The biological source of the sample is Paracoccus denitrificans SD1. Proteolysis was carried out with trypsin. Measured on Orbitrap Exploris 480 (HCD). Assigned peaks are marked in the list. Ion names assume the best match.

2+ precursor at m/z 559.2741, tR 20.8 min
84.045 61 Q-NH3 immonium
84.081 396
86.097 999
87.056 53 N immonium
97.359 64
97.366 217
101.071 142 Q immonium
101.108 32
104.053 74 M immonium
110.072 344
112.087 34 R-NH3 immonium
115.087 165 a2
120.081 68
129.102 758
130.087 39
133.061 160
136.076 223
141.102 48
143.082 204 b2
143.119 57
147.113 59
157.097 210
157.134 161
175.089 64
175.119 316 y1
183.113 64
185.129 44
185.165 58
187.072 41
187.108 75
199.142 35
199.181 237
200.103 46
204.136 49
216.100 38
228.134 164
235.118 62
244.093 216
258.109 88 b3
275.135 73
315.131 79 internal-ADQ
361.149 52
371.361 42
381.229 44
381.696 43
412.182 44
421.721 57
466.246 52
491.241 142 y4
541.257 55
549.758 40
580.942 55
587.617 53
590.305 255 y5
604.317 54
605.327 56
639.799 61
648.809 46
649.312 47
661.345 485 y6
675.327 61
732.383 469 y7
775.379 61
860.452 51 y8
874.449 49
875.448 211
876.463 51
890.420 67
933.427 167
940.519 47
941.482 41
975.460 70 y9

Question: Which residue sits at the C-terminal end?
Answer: R, that is, arginine.

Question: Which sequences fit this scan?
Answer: AADQAAVNAMR
Estimated confidence: almost certain, 99%
Other candidates: none close

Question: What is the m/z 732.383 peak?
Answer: m/z 732.383 is y7: the last 7 residues (AAVNAMR), charge 1+.

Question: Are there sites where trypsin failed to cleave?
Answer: None were missed.

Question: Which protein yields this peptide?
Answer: Fructose-1,6-bisphosphatase (Pden_1876, A1B377), residues 38 to 48.